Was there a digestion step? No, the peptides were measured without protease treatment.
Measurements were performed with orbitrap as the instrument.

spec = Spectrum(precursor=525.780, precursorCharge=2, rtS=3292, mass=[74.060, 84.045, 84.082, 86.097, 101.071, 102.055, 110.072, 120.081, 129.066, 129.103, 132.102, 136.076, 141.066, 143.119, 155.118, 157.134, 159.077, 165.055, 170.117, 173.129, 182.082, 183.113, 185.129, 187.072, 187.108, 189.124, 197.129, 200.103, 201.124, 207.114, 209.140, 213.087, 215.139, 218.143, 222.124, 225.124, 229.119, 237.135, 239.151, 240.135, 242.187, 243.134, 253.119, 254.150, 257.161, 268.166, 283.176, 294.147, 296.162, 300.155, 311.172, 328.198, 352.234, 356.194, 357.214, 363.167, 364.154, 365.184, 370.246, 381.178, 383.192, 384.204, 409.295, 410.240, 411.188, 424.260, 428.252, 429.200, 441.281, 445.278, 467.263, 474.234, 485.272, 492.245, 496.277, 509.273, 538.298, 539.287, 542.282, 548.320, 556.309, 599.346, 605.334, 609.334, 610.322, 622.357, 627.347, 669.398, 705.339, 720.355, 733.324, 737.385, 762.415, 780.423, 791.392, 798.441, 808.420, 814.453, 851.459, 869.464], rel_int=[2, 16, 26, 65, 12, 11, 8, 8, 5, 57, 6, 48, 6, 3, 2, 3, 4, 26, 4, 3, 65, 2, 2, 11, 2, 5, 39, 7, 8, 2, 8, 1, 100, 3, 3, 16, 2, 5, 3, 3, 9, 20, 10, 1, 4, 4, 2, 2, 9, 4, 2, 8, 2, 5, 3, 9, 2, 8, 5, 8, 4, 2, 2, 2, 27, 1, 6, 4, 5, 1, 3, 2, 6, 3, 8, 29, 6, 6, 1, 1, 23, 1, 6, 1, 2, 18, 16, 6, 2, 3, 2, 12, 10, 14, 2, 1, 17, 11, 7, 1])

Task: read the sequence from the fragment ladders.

The precursor is at m/z 525.780, its charge is 2+, and its neutral mass is 1049.545 Da.

y ladder, starting at 19.018 for water plus a proton, read from the C-terminus:
y1 182.082: +163.064 = Y
y2 253.119: +71.037 = A
y3 381.178: +128.059 = Q
y4 509.273: +128.095 = K
y5 622.357: +113.084 = L/I
y6 737.385: +115.028 = D
y7 808.420: +71.035 = A
The gap from the last y ion to the whole peptide (MH+) is 242.13, which corresponds to a gap that fits E + L/I, or K + N (order open)

Start at 1.007 (a proton) and follow the b series from the N-terminus:
b2 243.134: +242.127 = a gap that fits E + L/I, or K + N (order open)
b? 429.200: +186.066 = a gap that fits W, or A + D, or E + G (order open)
b? 542.282: +113.082 = L/I
b? 798.441: +256.159 = a gap that fits K + Q (order open)
From the last b ion to the whole peptide (MH+, less water): 234.10 = a gap that fits A + Y, or F + S, or H + P (order open)

Together the steps give {242.127}ADLKQAY, with each open stretch written as its mass. Any L could be I.

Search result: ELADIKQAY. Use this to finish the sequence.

EL weighs 242.127, for the gap of 242.127.
Total: 1049.539 Da calculated, 1049.545 Da from the precursor.

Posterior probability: 0.99
Fragment annotation:
84.045: E-H2O immonium
84.082: K-NH3 immonium
86.097: L/I immonium
101.071: Q immonium
102.055: a(1)
136.076: Y immonium
157.134: int LA-CO
159.077: int AD-CO
182.082: y(1)
185.129: int LA
187.072: int AD
200.103: int QA
201.124: int DI-CO
215.139: a(2)
225.124: b(2)-H2O
229.119: int DI
242.187: int IK
243.134: b(2)
253.119: y(2)
257.161: int KQ
296.162: b(3)-H2O
300.155: int LAD
328.198: int KQA
357.214: int DIK
363.167: y(3)-H2O
364.154: y(3)-NH3
370.246: int IKQ
381.178: y(3)
411.188: b(4)-H2O
428.252: int ADIK
429.200: b(4)
441.281: int IKQA
485.272: int DIKQ
492.245: y(4)-NH3
509.273: y(4)
542.282: b(5)
605.334: y(5)-NH3
622.357: y(5)
720.355: y(6)-NH3
737.385: y(6)
780.423: b(7)-H2O
791.392: y(7)-NH3
798.441: b(7)
808.420: y(7)
851.459: b(8)-H2O